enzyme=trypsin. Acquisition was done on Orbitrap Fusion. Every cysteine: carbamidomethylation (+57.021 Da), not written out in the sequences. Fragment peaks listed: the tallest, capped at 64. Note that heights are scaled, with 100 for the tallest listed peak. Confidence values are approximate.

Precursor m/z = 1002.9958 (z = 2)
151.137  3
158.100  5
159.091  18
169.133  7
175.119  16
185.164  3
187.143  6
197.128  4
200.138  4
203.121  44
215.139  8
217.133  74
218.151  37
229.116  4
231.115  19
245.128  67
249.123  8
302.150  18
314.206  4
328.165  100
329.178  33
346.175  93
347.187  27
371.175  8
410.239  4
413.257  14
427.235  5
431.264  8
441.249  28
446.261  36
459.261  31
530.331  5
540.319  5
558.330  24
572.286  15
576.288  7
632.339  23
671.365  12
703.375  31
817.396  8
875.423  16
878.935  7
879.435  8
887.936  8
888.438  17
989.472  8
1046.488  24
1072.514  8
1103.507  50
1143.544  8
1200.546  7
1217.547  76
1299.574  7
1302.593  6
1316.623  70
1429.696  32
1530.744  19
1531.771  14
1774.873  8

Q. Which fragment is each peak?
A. 328.17 = b3, 346.18 = int. PFT, 1217.55 = y12, 217.13 = int. PF-CO, 1316.62 = y13, 245.13 = int. PF, 1103.51 = y11, 203.12 = a2, 218.15 = y2, 446.26 = y4, 329.18 = y3-H2O, 1429.70 = y14, 703.38 = y6, 459.26 = int. PFTI, 347.19 = y3, 558.33 = int. PFTIV, 1046.49 = y10, 632.34 = y5, 1530.74 = y15, 231.12 = b2, 159.09 = W immonium, 888.44 = y17++ iso1, 875.42 = y8, 671.37 = b6-H2O, 879.44 = y17-NH3++, 887.94 = y17++, 989.47 = y9, 215.14 = int. TI, 1774.87 = y17, 249.12 = int. FT, 878.94 = y17-H2O++, 576.29 = b5, 1299.57 = y13-NH3, 1200.55 = y12-NH3, 169.13 = int. VP-CO, 187.14 = int. TI-CO, 1302.59 = b13, 197.13 = int. VP, 314.21 = int. TIV, 229.12 = int. VE, 200.14 = y2-H2O

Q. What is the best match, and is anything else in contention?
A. MVPFTIVNGGNGDAWVEAK - very high

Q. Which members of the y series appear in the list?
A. y2, y3, y4, y5, y6, y8, y9, y10, y11, y12, y13, y14, y15 and y17.

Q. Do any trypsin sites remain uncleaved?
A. No site was missed.